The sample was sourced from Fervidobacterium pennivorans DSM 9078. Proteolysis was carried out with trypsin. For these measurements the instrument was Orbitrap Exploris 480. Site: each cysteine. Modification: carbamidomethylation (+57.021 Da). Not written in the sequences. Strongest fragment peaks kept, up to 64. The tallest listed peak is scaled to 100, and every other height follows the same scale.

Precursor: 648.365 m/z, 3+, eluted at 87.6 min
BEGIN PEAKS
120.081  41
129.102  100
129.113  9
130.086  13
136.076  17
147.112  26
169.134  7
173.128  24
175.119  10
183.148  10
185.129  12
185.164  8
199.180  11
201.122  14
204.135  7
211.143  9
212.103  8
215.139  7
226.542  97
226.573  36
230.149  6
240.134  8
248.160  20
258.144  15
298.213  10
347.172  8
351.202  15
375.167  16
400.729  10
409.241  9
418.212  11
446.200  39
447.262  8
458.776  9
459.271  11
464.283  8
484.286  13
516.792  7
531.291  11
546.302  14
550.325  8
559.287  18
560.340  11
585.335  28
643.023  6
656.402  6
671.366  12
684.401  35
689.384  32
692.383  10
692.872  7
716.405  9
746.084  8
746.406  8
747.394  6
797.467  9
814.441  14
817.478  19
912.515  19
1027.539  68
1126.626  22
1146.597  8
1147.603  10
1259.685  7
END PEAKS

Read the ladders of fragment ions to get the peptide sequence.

The 3+ precursor at m/z 648.365 corresponds to a neutral mass of 1942.073 Da.

y fragments, read from the C-terminus, starting with one water and one proton (19.018):
y1 147.112: +128.094 = K
y2 248.160: +101.048 = T
y4 447.262: +199.102 = a gap that may be A + Q (this step gives no order)
y5 560.340: +113.078 = L/I
y6 689.384: +129.044 = E
y7 817.478: +128.094 = K
y 1146.597: +329.119 = a gap that this step does not resolve
y 1259.685: +113.088 = L/I
Step from the last y ion to MH+: 683.40 = a gap that this step does not resolve

From a start of one proton (1.007), the b ions read from the N-terminal end:
b 484.286: +483.279 = a gap that this step does not resolve
b 585.335: +101.049 = T
b 684.401: +99.066 = V
b 912.515: +228.114 = a gap that may be D + L/I, or E + V (this step gives no order)
b 1027.539: +115.024 = D

From b 912.515, y 1146.597 and the neutral mass: 115.02 = D
From b 1027.539, y 817.478 and the neutral mass: 99.07 = V

From these steps alone: <gap 483.279>TVLDDVKEL<gap 199.102>TK. Each L may be isoleucine.

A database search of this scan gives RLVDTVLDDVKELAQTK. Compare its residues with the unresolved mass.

483.279 Da is RLVD, whose residues add up to 483.281.
199.102 Da is AQ, whose residues add up to 199.096.
Whole peptide: calculated 1942.074 Da, measured 1942.073.

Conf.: 0.99
Marked peaks: y1 = 147.112, y2 = 248.160, y4 = 447.262, y5 = 560.340, y6 = 689.384, y7 = 817.478, y7++ = 409.241, y8++ = 458.776, y10 = 1146.597, y11 = 1259.685, b4 = 484.286, b5 = 585.335, b6 = 684.401, b8 = 912.515, b9 = 1027.539, b12++ = 692.383, y1-H2O = 129.102, y1-NH3 = 130.086, y2-H2O = 230.149, y6-H2O = 671.366, y7-NH3++ = 400.729, a1 = 129.113, y10 M+1 = 1147.603